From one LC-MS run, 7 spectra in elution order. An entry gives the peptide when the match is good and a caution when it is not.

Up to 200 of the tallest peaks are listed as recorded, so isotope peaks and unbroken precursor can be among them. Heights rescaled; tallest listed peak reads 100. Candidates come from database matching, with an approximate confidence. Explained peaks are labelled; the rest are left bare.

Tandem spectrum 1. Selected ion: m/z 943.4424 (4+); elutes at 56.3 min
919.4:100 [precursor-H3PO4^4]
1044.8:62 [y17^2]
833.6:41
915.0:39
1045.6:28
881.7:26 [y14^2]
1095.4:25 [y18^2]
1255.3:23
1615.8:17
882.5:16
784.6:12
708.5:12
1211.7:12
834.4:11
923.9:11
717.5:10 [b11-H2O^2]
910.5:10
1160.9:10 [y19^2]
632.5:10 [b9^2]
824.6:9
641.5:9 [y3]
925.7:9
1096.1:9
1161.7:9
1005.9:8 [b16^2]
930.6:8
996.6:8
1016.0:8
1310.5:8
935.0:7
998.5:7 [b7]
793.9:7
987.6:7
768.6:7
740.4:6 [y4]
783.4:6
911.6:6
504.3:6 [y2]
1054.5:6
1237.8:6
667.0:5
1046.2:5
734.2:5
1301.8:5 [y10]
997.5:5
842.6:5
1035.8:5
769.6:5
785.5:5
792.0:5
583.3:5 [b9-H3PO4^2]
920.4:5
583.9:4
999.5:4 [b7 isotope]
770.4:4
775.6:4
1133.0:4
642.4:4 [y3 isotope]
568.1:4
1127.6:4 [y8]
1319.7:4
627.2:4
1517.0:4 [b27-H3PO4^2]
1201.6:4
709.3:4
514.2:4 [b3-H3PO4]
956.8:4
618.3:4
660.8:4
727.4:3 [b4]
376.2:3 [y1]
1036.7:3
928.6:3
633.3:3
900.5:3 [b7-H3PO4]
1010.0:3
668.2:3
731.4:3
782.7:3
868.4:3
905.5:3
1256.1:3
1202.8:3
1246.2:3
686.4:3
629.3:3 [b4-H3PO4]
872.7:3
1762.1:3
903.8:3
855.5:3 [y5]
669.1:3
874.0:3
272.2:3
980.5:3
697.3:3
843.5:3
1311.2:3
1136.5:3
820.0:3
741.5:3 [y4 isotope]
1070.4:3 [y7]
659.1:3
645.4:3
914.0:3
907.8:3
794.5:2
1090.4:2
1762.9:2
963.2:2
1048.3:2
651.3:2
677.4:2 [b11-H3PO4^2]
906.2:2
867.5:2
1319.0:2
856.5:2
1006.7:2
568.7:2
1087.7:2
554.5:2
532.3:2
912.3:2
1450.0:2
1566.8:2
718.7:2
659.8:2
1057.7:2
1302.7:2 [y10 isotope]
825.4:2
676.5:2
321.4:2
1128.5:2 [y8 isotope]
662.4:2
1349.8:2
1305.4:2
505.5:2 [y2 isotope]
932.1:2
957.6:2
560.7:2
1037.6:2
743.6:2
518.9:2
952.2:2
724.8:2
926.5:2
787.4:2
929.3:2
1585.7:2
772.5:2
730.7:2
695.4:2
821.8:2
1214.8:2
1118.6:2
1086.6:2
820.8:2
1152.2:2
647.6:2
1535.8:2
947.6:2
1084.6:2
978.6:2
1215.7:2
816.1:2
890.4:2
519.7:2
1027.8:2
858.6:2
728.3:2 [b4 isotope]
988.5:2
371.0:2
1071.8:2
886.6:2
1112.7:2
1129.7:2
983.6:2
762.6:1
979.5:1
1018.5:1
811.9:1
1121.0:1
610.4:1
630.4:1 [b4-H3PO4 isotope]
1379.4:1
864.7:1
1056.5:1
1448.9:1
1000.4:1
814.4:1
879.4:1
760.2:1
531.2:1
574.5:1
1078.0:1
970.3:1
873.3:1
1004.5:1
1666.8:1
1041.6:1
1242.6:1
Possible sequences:
1. [TMT6plex]-T[Phospho]NSDSALHQSTMTPTQPESFSSGSQDVHQK[TMT6plex] [toss-up, 40%]
2. [TMT6plex]-TNS[Phospho]DSALHQSTMTPTQPESFSSGSQDVHQK[TMT6plex] [toss-up, 40%]
3. [TMT6plex]-TNSDS[Phospho]ALHQSTMTPTQPESFSSGSQDVHQK[TMT6plex] [long shot, 10%]
Positional isomers that this scan does not fully resolve.

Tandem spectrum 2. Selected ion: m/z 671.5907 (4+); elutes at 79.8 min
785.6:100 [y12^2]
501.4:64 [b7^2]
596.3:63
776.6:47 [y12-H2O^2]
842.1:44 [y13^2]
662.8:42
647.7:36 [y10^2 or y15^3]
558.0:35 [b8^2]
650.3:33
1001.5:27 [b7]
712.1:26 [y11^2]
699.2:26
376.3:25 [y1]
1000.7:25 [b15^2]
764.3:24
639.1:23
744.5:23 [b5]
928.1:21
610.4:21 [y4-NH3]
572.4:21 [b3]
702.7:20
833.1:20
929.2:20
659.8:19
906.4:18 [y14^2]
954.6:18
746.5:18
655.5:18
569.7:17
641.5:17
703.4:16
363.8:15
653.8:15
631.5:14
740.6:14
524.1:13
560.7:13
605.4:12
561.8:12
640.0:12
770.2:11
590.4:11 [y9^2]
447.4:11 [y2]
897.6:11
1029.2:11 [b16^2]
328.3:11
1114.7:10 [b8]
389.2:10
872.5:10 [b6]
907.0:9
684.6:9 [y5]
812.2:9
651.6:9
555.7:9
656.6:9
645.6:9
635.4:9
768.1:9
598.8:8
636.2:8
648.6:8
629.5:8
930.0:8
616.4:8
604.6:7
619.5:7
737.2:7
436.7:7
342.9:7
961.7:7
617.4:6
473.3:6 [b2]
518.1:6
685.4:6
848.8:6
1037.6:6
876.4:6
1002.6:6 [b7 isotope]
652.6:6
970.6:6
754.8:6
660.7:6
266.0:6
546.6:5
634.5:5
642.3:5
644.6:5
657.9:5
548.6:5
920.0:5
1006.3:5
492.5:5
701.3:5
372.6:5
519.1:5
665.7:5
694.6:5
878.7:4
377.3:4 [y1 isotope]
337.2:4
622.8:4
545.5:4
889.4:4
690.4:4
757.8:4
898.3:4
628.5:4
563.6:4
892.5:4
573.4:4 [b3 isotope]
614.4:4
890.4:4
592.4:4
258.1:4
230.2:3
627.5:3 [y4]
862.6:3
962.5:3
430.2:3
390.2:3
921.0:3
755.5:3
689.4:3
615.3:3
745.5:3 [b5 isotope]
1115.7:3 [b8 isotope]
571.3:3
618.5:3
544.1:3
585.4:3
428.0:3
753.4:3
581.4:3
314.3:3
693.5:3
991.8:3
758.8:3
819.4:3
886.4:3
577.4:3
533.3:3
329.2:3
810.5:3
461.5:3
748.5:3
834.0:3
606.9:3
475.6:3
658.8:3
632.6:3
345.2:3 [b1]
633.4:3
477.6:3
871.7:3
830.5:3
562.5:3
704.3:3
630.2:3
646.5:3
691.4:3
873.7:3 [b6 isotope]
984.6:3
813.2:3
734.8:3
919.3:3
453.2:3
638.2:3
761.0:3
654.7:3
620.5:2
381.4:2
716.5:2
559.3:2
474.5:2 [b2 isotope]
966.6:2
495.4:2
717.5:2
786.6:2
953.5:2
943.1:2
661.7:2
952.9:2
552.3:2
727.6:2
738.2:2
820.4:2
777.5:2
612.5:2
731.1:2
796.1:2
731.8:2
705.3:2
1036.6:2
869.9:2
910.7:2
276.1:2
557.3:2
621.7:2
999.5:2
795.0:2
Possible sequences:
1. [TMT6plex]-DQVTAQEIFQDNHEDGPT[Dehydrated]AK[TMT6plex] [toss-up, 45%]
2. [TMT6plex]-DQVTAQEIFQDNHED[Dehydrated]GPTAK[TMT6plex] [long shot, 25%]
3. [TMT6plex]-DQVTAQEIFQDNHE[Dehydrated]DGPTAK[TMT6plex] [long shot, 10%]
4. something else [long shot, 20%]
Positional isomers that this scan does not fully resolve.

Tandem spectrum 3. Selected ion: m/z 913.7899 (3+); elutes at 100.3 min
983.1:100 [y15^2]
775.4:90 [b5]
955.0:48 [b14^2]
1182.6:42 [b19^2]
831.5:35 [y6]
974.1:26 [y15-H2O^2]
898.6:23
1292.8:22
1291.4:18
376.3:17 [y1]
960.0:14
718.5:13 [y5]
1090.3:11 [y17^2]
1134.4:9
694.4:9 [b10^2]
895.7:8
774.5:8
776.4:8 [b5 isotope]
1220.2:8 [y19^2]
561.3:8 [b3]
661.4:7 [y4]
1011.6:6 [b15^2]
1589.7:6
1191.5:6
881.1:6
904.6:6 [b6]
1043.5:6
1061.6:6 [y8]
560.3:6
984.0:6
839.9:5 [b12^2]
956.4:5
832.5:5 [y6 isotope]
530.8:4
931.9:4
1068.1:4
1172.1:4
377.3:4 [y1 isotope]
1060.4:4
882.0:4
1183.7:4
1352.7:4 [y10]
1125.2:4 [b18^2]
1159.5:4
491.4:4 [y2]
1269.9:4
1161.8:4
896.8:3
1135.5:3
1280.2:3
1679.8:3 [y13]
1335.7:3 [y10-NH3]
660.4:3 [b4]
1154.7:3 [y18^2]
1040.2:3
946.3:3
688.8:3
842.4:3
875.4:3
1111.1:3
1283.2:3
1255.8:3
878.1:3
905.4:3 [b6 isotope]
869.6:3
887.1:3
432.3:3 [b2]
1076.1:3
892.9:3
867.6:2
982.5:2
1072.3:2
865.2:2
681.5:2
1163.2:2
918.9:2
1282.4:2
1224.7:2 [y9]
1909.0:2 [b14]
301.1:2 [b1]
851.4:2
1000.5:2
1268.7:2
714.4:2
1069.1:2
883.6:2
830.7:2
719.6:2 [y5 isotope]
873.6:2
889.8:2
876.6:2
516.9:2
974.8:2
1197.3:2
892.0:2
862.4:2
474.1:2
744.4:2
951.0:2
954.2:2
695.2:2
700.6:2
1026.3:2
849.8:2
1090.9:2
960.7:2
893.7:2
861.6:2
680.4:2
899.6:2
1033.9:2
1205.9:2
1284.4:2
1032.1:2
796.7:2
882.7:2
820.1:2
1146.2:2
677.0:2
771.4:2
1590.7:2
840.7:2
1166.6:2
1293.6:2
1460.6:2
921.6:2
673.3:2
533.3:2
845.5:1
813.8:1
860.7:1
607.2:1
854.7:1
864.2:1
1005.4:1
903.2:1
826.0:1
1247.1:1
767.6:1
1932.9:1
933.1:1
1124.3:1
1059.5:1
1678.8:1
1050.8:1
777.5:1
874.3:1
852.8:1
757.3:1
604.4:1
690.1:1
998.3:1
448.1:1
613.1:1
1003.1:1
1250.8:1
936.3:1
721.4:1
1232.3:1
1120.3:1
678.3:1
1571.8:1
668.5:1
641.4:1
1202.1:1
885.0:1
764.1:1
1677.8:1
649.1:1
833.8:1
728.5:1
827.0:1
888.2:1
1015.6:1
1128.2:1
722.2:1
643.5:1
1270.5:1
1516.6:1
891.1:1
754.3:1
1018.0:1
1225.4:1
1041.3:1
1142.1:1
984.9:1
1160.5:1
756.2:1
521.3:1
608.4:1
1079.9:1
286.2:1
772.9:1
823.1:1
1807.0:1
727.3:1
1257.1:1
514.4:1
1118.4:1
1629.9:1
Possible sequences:
1. [TMT6plex]-AMEVDERPTEQYS[Formyl]DIGGLDK[TMT6plex] [likely, 80%]
2. something else [long shot, 20%]

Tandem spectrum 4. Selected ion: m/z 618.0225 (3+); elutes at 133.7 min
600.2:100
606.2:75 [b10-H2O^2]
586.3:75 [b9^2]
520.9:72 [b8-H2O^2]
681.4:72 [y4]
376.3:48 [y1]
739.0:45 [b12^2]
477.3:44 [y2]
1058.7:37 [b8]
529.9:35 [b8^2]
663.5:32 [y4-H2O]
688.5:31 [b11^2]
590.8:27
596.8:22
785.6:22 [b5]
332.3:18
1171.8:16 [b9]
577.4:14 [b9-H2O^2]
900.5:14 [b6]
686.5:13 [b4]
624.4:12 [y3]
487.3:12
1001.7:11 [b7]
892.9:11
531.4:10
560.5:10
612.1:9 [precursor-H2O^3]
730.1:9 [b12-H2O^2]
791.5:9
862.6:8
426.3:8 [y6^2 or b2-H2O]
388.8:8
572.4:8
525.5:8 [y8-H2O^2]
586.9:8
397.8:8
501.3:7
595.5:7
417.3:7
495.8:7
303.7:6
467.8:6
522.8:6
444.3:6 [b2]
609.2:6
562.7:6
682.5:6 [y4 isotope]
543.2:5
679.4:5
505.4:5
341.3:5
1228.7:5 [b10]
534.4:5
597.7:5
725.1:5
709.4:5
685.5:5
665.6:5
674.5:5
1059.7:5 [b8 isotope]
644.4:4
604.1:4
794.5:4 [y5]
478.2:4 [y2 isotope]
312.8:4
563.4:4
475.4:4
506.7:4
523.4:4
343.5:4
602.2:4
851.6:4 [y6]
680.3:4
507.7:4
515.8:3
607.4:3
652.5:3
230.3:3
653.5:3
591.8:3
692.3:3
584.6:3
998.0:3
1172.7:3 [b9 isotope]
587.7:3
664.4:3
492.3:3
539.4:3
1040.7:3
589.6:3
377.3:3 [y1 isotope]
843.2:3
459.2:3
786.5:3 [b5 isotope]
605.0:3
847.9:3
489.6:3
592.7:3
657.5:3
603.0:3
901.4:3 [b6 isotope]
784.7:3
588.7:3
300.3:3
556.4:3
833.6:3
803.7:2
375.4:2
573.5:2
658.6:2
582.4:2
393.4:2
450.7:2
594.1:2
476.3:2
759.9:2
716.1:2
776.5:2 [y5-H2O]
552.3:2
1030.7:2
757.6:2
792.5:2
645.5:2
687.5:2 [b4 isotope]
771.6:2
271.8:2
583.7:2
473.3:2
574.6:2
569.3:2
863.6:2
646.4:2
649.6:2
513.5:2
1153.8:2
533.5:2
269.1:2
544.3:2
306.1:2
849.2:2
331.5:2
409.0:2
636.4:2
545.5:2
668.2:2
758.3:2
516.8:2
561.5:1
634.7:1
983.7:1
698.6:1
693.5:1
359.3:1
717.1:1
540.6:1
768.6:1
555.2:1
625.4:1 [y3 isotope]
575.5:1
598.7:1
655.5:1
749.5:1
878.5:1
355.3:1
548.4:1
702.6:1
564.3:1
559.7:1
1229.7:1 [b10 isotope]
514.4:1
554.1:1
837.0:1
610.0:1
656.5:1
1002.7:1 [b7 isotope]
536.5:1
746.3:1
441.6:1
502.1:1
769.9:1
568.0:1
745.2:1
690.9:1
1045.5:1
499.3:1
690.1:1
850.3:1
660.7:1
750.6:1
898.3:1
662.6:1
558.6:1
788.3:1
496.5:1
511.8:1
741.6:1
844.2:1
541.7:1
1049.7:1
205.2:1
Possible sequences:
1. [TMT6plex]-TLT[Formyl]IVDTGIGM[Oxidation]TK[TMT6plex] [toss-up, 40%]
2. [TMT6plex]-TLT[Formyl]LVDTGIGM[Oxidation]TK[TMT6plex] [toss-up, 40%]
3. [TMT6plex]-T[Formyl]LTIVDTGIGM[Oxidation]TK[TMT6plex] [long shot, 5%]

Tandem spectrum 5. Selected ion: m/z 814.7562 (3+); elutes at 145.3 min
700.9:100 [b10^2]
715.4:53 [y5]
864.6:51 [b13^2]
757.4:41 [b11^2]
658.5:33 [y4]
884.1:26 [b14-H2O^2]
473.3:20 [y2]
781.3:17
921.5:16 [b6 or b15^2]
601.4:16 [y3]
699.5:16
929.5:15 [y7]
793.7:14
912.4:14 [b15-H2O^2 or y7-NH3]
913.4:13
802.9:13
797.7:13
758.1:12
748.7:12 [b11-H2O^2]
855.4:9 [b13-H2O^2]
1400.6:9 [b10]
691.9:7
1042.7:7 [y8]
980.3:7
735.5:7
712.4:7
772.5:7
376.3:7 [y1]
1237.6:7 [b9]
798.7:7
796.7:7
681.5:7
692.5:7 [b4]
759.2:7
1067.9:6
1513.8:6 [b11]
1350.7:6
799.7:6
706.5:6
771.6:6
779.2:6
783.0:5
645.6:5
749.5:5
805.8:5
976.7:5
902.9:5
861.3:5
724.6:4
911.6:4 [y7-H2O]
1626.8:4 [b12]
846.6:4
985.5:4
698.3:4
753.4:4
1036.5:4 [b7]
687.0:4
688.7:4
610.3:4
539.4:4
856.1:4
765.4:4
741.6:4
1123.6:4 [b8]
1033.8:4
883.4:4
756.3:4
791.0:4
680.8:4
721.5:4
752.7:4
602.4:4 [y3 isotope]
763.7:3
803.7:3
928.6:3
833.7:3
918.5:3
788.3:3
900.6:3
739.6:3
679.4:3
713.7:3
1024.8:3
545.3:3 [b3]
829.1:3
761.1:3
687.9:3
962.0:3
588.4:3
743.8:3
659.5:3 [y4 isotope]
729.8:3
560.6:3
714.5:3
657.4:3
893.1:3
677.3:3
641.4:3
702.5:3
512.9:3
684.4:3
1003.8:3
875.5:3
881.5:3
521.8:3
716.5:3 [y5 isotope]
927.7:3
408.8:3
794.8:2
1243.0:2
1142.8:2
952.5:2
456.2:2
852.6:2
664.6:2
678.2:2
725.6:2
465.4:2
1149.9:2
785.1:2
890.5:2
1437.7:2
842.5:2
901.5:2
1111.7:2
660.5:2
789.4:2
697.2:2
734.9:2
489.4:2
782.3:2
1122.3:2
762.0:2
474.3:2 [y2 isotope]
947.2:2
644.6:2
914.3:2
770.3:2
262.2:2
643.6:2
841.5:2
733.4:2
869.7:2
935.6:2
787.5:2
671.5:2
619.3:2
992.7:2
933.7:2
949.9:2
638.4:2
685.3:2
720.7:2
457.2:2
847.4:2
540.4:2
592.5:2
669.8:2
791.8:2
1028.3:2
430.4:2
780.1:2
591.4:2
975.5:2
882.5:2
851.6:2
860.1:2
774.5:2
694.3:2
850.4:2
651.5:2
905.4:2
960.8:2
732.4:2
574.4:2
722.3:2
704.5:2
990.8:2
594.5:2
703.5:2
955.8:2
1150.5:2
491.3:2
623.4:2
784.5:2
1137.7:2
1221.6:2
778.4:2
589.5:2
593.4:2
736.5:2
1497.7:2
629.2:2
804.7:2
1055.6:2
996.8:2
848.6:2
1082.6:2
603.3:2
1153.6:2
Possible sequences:
1. [TMT6plex]-TVDFTQDSNYLLTGGQD[Dehydrated]K[TMT6plex] [very likely, 90%]
Monoisotopic mass: 2441.2480 Da

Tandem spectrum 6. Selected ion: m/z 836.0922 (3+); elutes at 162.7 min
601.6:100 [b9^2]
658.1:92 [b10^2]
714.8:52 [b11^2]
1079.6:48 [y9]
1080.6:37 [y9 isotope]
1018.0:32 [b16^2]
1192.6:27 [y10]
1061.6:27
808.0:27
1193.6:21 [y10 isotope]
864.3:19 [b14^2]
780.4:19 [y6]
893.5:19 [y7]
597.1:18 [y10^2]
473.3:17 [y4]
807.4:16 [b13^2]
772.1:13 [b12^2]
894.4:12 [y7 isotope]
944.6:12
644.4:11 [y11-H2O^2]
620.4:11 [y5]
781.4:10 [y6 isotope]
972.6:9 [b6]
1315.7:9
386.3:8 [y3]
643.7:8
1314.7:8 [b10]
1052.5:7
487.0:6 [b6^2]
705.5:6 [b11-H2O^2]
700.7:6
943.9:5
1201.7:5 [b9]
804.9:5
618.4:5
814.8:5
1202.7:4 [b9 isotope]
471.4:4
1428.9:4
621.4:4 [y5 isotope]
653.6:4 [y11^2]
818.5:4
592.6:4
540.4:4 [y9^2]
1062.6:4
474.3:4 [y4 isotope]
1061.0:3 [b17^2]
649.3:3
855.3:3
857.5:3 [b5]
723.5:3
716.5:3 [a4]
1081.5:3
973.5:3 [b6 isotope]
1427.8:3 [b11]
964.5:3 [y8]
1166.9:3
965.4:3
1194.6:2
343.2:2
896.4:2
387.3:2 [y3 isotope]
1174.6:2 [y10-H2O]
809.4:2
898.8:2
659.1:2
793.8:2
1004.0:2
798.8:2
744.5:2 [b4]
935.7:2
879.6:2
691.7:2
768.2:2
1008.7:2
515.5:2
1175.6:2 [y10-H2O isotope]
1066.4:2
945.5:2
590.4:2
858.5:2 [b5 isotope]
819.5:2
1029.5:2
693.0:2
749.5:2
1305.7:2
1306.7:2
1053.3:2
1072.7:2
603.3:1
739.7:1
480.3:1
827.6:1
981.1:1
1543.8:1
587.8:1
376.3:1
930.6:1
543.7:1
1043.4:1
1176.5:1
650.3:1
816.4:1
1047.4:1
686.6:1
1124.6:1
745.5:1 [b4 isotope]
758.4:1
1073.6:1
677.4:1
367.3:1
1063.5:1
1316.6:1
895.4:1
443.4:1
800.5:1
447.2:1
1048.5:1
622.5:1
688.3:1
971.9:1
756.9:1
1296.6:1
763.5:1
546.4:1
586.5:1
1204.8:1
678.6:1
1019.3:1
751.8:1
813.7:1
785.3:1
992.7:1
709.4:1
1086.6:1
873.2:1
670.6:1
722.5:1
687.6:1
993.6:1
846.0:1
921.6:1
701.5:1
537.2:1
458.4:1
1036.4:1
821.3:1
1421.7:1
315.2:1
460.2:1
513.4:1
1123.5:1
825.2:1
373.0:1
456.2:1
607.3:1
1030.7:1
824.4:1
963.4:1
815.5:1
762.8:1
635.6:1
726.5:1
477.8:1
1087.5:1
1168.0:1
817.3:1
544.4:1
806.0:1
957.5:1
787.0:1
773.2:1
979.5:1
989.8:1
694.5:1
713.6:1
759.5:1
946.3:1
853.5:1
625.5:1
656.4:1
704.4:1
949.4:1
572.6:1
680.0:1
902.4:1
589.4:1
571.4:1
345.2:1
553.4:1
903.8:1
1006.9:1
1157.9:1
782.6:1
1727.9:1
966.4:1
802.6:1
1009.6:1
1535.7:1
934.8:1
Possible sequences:
1. [TMT6plex]-HLYTLDGGDIIN[Deamidated]ALC[Carbamidomethyl]FSPNR [near certain, 98%]
Monoisotopic mass: 2505.2525 Da

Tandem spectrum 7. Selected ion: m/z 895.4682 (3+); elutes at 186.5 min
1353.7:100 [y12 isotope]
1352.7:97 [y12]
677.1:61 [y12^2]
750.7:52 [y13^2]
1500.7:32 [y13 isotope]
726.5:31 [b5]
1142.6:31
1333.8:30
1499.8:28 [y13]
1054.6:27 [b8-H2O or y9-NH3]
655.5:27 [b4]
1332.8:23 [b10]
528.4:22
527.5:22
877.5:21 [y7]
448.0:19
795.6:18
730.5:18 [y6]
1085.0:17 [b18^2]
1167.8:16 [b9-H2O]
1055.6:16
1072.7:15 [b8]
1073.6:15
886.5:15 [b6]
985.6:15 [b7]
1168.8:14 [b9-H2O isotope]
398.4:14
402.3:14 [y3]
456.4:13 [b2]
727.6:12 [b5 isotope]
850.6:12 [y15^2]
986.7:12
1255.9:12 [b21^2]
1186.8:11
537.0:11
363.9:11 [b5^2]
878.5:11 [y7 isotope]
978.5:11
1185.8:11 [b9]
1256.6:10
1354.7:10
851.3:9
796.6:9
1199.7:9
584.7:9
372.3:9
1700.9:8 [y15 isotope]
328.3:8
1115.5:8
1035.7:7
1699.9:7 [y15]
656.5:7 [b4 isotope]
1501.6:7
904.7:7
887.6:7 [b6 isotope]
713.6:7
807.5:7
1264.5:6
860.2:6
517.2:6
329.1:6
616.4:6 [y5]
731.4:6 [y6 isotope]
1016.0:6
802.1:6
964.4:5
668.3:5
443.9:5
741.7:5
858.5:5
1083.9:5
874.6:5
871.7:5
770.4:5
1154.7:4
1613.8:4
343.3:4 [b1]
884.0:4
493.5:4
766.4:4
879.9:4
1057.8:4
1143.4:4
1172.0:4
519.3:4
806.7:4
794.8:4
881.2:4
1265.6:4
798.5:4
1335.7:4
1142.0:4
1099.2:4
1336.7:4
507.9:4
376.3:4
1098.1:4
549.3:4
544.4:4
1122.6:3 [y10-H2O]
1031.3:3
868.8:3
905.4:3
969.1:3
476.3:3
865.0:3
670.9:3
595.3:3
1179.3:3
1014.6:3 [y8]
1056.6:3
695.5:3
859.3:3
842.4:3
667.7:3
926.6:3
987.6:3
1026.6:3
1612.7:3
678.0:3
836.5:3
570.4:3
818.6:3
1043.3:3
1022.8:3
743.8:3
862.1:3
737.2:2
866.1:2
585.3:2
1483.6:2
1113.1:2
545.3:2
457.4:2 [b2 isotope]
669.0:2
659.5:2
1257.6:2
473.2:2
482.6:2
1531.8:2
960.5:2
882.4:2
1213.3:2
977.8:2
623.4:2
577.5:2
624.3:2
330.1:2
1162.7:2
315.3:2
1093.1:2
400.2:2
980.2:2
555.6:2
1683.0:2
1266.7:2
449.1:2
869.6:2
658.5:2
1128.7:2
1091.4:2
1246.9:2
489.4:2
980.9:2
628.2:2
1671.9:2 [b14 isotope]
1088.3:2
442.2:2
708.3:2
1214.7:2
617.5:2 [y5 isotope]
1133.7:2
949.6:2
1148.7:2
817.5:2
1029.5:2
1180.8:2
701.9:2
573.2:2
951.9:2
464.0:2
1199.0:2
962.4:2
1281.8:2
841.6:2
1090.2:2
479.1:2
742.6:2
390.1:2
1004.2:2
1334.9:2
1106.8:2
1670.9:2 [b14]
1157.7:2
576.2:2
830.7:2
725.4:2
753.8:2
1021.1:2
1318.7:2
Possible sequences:
1. [TMT6plex]-LIAQAC[Carbamidomethyl]VSIFPDS[Dehydrated]GHFNVDNIR [toss-up, 55%]
2. [TMT6plex]-LIAQAC[Carbamidomethyl]VSIFPD[Dehydrated]SGHFNVDNIR [long shot, 30%]
3. something else [long shot, 15%]
Positional isomers that this scan does not fully resolve.

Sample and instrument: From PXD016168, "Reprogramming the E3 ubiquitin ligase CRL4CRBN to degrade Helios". This one is from Homo sapiens. The protein sample was treated with trypsin for digestion. Instrument = Orbitrap Fusion Lumos; fragmentation = CID. Fragment tolerance: 0.5 m/z.